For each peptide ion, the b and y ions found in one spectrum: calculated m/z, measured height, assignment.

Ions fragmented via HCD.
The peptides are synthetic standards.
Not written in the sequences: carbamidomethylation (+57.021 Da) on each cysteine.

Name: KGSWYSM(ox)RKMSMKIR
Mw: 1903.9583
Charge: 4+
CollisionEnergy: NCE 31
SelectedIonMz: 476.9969
m_z: [137.081,175.119,186.124,208.653,288.203,416.298,459.235,482.917,525.307,539.928,544.944,573.955,592.962,598.825,642.341,723.873,816.912]
I: [3,46,3,2,16,26,16,10,7,10,29,24,100,19,73,65,17]
assignment: ["b3++","y1","b2","y3++","y2","y3","b4","y11+++","y8++","b13+++","y12+++","y13+++","y14+++","y9++","y10++","y11++","y12++"]

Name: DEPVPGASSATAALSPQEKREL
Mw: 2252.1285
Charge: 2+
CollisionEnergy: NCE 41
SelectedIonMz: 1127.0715
m_z: [245.077,342.130,417.246,441.198,545.341,674.383,802.442,899.495,906.976,956.510,986.527,1099.611,1170.648,1241.685,1342.733,1413.770,1500.802]
I: [100,51,8,4,40,5,3,54,5,2,49,23,27,21,14,8,5]
assignment: ["b2","b3","y3","b4","y4","y5","y6","y7","y18++","y19++","y8","y9","y10","y11","y12","y13","y14"]

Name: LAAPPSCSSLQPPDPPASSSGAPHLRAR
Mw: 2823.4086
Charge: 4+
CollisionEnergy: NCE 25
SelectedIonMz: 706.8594
m_z: [175.119,185.128,256.166,353.218,450.271,468.588,537.303,539.281,571.632,605.326,653.852,697.334,702.379,759.892,784.366,808.419,824.740,856.945,857.091,871.398,920.974,977.516,984.482,1112.541]
I: [1,10,6,1,1,12,1,4,100,1,6,2,98,4,1,15,1,54,4,8,3,1,6,13]
assignment: ["y1","b2","b3","b4","b5","y14+++","b6","y16+++","y17+++","y12++","y13++","b7","y14++","y15++","b8","y16++","y24+++","y17++","y25+++","b9","y18++","y19++","b10","b11"]

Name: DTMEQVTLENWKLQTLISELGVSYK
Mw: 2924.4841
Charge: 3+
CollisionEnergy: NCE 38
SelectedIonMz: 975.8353
m_z: [147.113,217.082,310.176,348.122,397.208,477.165,496.277,553.298,666.382,704.292,795.425,882.457,995.541,1108.625,1209.672,1337.731,1450.815]
I: [54,75,53,27,100,40,19,85,49,18,35,97,57,19,30,19,26]
assignment: ["y1","b2","y2","b3","y3","b4","y4","y5","y6","b6","y7","y8","y9","y10","y11","y12","y13"]

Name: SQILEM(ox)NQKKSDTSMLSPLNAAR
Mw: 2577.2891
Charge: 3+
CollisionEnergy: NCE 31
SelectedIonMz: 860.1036
m_z: [175.119,216.098,321.190,329.182,442.266,530.284,641.373,709.851,728.405,760.375,832.387,841.489,972.530,1059.562,1125.564,1160.609,1362.668,1418.694]
I: [15,100,4,33,6,4,43,4,45,4,6,27,16,16,10,8,12,7]
assignment: ["y1","b2","y6++","b3","b4","y10++","y6","b12++","y7","b13++","b7","y8","y9","y10","y20++","y11","y13","b12"]

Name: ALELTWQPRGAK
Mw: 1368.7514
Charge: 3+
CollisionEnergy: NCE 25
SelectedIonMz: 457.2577
m_z: [147.113,185.128,216.140,218.150,264.666,275.171,314.171,328.696,421.735,427.255,431.272,472.259,528.325,528.801,576.812,593.322,612.330,649.864,656.384,842.463,943.511,1056.595]
I: [2,30,1,1,2,1,8,2,13,1,1,34,19,43,1,100,1,7,9,6,5,1]
assignment: ["y1","b2","y4++","y2","y5++","y3","b3","y6++","y7++","b4","y4","y8++","y5","y9++","b10++","y10++","b11++","y11++","y6","y7","y8","y9"]

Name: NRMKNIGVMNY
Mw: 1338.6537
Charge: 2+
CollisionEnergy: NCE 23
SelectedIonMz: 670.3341
m_z: [182.081,296.124,402.192,427.165,457.255,522.776,530.287,579.797,583.254,644.330,696.339,757.414,814.435,913.504,1044.544]
I: [38,48,8,44,17,56,25,100,14,16,14,48,23,89,59]
assignment: ["y1","y2","b3","y3","b8++","b9++","b4","b10++","y5","b5","y6","b6","b7","b8","b9"]

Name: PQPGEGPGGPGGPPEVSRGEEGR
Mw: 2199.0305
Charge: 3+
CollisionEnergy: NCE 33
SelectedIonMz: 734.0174
m_z: [175.119,226.119,232.140,361.183,445.228,509.235,547.247,566.257,606.802,635.313,663.823,712.350,740.861,769.371,817.898,846.408,889.449,910.930,939.440,987.967,988.448,1051.996]
I: [4,33,7,3,3,2,2,1,4,3,2,19,7,7,23,32,2,5,12,100,87,2]
assignment: ["y1","b2","y2","y3","y8++","b5","y5","b6","y11++","y12++","y13++","y14++","y15++","y16++","y17++","y18++","y8","y19++","y20++","y21++","b12","y22++"]

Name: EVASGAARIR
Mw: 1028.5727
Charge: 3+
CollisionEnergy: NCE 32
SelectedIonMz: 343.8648
m_z: [175.119,258.174,288.203,293.693,322.204,365.720,401.238,450.772,515.341,586.378,643.400,730.432]
I: [36,1,9,6,27,77,100,3,2,2,6,4]
assignment: ["y1","y4++","y2","y5++","y6++","y7++","y8++","y9++","y4","y5","y6","y7"]

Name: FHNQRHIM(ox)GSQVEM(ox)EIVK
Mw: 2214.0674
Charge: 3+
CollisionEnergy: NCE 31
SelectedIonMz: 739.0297
m_z: [147.113,246.181,285.135,359.265,399.178,410.702,467.244,540.761,676.817,726.352,764.386,790.873,820.396,928.912,965.977,985.454,1135.566]
I: [49,41,100,10,5,25,40,17,38,29,10,43,24,47,45,8,11]
assignment: ["y1","y2","b2","y3","b3","b6++","b7++","b8++","b11++","b12++","y6","b13++","b6","b15++","y16++","b16++","y10"]